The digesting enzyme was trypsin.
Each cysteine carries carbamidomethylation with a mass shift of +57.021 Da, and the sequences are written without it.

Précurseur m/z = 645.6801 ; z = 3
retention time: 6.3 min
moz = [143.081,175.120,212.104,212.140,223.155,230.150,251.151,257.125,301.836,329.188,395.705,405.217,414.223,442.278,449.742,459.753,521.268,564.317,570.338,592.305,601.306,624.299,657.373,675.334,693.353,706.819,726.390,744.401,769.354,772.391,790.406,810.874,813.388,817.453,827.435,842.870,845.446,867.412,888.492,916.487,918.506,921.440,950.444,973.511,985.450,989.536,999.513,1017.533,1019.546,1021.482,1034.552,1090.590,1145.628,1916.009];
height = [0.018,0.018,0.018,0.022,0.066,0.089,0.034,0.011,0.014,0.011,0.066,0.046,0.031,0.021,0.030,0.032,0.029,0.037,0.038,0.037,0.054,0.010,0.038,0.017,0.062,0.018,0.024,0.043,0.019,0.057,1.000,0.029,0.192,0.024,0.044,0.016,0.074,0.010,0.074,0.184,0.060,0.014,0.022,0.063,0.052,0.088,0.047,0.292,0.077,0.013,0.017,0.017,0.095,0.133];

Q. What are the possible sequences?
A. RSVVGASSTATKPTASSATR - 99%

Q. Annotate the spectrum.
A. y1 175.120, y5 521.268, y6 592.305, y7 693.353, y8 790.406, y8++ 395.705, y9 918.506, y9++ 459.753, y10 1019.546, y11 1090.590, b4 442.278, b6 570.338, b7 657.373, b7++ 329.188, b8 744.401, b9 845.446, b10 916.487, b11 1017.533, b12 1145.628, y8-H2O 772.391, b8-H2O 726.390, b9-H2O 827.435, b9-H2O++ 414.223, b10-H2O++ 449.742, b11-H2O 999.513, b12-H2O++ 564.317, a9 817.453, a10 888.492, a11 989.536, internal TK-H2O 212.140, internal TK 230.150
Probable co-eluting peptide: HIM(ox)GEATSAAHPDGSANPR [z=3] - b2 251.151, y6 601.306, y8 813.388, y9 950.444, y10 1021.482